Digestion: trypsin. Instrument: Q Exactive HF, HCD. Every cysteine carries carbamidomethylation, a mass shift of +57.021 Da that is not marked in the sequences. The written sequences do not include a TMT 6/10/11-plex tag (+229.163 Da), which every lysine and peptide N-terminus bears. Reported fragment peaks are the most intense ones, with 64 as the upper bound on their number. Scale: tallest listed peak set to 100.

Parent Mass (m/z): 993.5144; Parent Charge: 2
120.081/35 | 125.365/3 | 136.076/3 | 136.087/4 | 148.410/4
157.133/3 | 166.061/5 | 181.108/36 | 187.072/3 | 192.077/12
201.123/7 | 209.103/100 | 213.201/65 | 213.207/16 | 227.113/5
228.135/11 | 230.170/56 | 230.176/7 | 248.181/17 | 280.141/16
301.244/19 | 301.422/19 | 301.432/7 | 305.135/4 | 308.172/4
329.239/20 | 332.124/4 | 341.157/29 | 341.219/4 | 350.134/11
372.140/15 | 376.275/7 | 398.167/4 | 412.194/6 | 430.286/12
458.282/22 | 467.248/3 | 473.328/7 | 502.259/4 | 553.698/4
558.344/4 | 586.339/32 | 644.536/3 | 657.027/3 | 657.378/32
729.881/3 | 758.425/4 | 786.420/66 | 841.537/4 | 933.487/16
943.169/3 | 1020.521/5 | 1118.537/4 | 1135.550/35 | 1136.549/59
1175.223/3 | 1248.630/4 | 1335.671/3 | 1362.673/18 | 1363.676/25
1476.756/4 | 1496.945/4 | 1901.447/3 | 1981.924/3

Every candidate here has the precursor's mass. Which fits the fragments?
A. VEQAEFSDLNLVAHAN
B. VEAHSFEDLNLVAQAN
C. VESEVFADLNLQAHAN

Option: A; peptide: VEQAEFSDLNLVAHAN. Matched b and y ion counts: 12 for A, 3 for B and 4 for C.

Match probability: 99%
What each peak is: 341.157 is y3 | 412.194 is y4 | 329.239 is b1 | 458.282 is b2 | 586.339 is b3 | 657.378 is b4 | 786.420 is b5 | 933.487 is b6 | 1020.521 is b7 | 1135.550 is b8 | 1248.630 is b9 | 1362.673 is b10 | 187.072 is y2-NH3 | 301.244 is a1 | 430.286 is a2 | 558.344 is a3 | 758.425 is a5 | 280.141 is internal-AHA | 308.172 is internal-VAH | 332.124 is internal-FSD-H2O | 341.219 is internal-LNL | 350.134 is internal-FSD | 120.081 is imm. F | 230.170 is intact tag | 1363.676 is b10 iso1